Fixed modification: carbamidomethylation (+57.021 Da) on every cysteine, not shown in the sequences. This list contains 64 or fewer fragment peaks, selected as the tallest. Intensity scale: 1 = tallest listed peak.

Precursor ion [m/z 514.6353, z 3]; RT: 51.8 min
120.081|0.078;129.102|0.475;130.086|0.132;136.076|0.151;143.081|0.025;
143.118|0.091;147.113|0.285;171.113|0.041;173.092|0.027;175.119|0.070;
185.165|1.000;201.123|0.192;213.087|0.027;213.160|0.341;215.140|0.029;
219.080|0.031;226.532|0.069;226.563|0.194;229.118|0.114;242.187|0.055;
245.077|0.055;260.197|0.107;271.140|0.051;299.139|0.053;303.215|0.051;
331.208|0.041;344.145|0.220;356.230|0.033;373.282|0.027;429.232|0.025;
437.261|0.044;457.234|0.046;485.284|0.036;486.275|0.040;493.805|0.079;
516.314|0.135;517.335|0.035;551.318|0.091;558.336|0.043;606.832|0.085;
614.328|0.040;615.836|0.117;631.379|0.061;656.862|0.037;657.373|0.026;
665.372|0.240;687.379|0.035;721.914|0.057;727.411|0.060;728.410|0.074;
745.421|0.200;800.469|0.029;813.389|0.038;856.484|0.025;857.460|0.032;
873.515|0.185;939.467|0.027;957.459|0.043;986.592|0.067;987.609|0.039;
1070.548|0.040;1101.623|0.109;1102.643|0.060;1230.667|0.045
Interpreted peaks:
mz,ion
147.11,y1 +K
260.20,y2 +I
373.28,y3 +L
517.34,y5 +GS
631.38,y6 +N
745.42,y7 +N
873.52,y8 +K
437.26,y8(2+)
986.59,y9 +L
493.81,y9(2+)
1101.62,y10 +D
551.32,y10(2+)
1230.67,y11 +E
615.84,y11(2+)
665.37,y12(2+) +V
721.91,y13(2+) +I
213.16,b2 +VI
129.10,y1-18
130.09,y1-17
242.19,y2-18
727.41,y7-18
856.48,y8-17
485.28,y9-17(2+)
606.83,y11-18(2+)
656.86,y12-17(2+)
185.17,a2
201.12,SL internal
229.12,VE internal
245.08,ED internal
344.15,VED internal
356.23,LKN internal
Leading candidate: VIVEDLKNNGSLIK (high)
Modifications: none | Chemical formula: C68H120N18O22 | Calculated monoisotopic mass: 1540.8825 Da | Backbone bonds with an ion: 12 of 13 | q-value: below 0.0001 | Protein: Isoleucine--tRNA ligase (ileS, Q9XDB4) | Protein positions: 366-379 | Species: Fervidobacterium pennivorans | Neutral mass: 1540.884 Da | Stretches of unproven order: G10-S11

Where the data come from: The sample was taken from Fervidobacterium pennivorans DSM 9078. Recorded for this sample: strain: DSM 9078; genome: CP003260. Cleaved with trypsin. Source instrument: Orbitrap Exploris 480.